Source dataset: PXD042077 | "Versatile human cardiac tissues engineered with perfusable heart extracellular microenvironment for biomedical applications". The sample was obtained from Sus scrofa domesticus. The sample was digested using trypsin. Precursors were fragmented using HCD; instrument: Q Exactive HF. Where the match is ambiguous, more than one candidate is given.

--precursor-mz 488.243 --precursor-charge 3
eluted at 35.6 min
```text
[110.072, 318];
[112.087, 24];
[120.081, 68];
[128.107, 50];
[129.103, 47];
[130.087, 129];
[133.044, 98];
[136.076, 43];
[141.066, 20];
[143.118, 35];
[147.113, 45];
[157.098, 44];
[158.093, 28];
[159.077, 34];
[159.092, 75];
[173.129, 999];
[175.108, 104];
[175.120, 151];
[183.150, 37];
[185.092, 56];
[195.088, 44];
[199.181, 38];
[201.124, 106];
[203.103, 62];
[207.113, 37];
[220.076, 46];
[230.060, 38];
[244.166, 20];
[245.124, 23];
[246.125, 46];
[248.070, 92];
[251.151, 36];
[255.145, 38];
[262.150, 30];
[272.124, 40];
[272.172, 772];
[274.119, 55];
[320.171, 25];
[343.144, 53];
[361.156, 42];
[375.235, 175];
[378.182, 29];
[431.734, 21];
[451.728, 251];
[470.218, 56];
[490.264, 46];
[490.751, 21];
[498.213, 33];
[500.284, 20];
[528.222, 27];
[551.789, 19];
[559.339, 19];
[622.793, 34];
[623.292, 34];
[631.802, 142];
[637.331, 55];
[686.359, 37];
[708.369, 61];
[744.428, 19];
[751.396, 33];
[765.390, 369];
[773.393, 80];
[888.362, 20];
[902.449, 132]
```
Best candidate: SLC[Carbamidomethyl]SLHGAFDLSR
Match probability: 0.99
Mods: carbamidomethylation on C3; Chemical formula: C62H99N19O20S; Calculated mass: 1461.7034 Da; Cleavages seen: 10 of 12; Order not fixed by the main ion series: S1-L2, S4-L5
Identified fragments: [(173.129, "a_2"), (765.390, "y_7"), (110.072, "immonium H"), (451.728, "y_8 2+"), (375.235, "y_3"), (175.120, "y_1"), (631.802, "y_11 2+"), (902.449, "y_8"), (201.124, "b_2"), (133.044, "immonium C(cam)"), (248.070, "internal-C[Carbamidomethyl]S"), (120.081, "immonium F"), (708.369, "y_6"), (637.331, "y_5"), (343.144, "b_3-H2O"), (490.264, "y_4"), (220.076, "internal-C[Carbamidomethyl]S-CO"), (195.088, "internal-HG"), (361.156, "b_3"), (230.060, "internal-C[Carbamidomethyl]S-H2O"), (251.151, "internal-LH"), (623.292, "y_11-NH3 2+"), (622.793, "y_11-H2O 2+"), (498.213, "internal-C[Carbamidomethyl]SLH"), (262.150, "y_2"), (378.182, "b_7 2+"), (158.093, "y_1-NH3"), (112.087, "immonium R-NH3"), (245.124, "y_2-NH3"), (551.789, "y_10 2+")]